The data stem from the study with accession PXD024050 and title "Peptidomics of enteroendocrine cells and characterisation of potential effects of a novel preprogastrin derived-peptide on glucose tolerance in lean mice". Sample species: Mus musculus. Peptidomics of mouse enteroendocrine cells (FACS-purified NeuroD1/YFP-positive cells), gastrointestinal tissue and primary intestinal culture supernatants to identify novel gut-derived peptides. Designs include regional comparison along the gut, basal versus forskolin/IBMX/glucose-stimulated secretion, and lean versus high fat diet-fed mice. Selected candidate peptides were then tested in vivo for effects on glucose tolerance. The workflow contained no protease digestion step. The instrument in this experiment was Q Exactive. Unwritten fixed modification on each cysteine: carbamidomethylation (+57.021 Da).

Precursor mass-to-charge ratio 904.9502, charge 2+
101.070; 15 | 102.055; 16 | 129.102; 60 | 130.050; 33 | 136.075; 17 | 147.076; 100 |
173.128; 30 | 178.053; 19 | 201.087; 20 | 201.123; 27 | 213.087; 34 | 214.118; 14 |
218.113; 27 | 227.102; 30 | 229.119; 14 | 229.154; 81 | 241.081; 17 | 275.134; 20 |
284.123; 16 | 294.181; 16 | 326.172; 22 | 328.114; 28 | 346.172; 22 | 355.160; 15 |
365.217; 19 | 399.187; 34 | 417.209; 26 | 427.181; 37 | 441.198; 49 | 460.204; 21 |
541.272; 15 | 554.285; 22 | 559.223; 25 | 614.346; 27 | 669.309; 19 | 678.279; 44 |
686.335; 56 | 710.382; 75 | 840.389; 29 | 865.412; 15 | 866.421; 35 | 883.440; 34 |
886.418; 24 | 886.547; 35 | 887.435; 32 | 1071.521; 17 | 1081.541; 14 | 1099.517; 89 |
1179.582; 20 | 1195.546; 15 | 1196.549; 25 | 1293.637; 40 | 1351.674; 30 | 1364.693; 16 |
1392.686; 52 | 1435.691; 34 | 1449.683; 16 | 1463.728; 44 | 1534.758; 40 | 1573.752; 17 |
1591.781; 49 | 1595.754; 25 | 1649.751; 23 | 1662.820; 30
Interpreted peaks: 147.076 -> y1 | 218.113 -> y2 | 275.134 -> y3 | 346.172 -> y4 | 417.209 -> y5 | 710.382 -> y8 | 1195.546 -> y13 | 1351.674 -> y14 | 214.118 -> b2 | 614.346 -> b5 | 883.440 -> b8 | 1099.517 -> b10 | 1392.686 -> b13 | 1463.728 -> b14 | 1534.758 -> b15 | 1591.781 -> b16 | 1662.820 -> b17 | 130.050 -> y1-NH3 | 201.087 -> y2-NH3 | 866.421 -> b8-NH3 | 1573.752 -> b16-H2O | 1071.521 -> a10 | 1364.693 -> a13 | 227.102 -> internal EP | 294.181 -> internal PPV | 365.217 -> internal PPVA | 101.070 -> immonium Q | 102.055 -> immonium E
Best hit: VNPFRPGDSEPPVAAGAQ (0.99)
PTMs: none | Formula: C79H121N23O26 | Calculated monoisotopic mass: 1807.8853 Da | Mass error: +0.3 ppm | Share of listed intensity explained: 47% | Backbone bonds with an ion: 10 of 17 | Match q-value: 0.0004 | Source protein: Zyxin (Zyx, Q62523) | Location: 36-53 | Protein's organism: Mus musculus | Measured neutral mass: 1807.886 Da